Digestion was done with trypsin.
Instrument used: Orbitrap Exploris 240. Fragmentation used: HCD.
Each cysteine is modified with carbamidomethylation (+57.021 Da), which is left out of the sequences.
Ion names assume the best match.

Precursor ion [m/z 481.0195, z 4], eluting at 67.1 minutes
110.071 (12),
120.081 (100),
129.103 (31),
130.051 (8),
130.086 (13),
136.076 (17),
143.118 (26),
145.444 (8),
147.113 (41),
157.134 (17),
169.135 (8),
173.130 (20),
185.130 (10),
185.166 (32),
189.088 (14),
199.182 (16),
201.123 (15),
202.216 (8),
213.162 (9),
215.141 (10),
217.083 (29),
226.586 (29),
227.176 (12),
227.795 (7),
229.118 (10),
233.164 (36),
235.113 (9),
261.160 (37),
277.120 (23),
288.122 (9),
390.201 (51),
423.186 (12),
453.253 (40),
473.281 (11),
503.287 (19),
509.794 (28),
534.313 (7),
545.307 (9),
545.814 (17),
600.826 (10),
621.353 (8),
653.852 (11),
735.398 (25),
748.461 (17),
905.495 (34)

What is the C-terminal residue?
Residue: lysine (K).

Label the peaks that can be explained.
147.113 → y1
534.313 → y4
621.353 → y5
735.398 → y6
905.495 → y8
453.253 → y8(2+)
509.794 → y9(2+)
545.307 → y10(2+)
261.160 → b2
390.201 → b3
503.287 → b4
129.103 → y1-H2O
130.086 → y1-NH3
600.826 → y11-H2O(2+)
233.164 → a2
157.134 → AL-CO internal
173.130 → LS-CO internal
185.130 → AL internal
189.088 → SE-CO internal
199.182 → LL-CO internal
201.123 → LS internal
217.083 → SE internal
227.176 → LL internal
277.120 → FE internal
288.122 → SEA internal
110.071 → immonium H
120.081 → immonium F

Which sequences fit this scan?
LFELLSEALGLNSHHLK
Posterior probability: 0.99
Alternative assignments: none

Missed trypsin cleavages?
No missed cleavages.

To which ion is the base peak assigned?
That's immonium F at m/z 120.081, in other words the immonium ion of phenylalanine.

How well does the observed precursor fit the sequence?
A theoretical m/z of 481.0190 puts the error at +1.0 ppm.

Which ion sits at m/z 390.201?
The peak at m/z 390.201 is the ion b3, which here means the first 3 residues (LFE), charge 1+.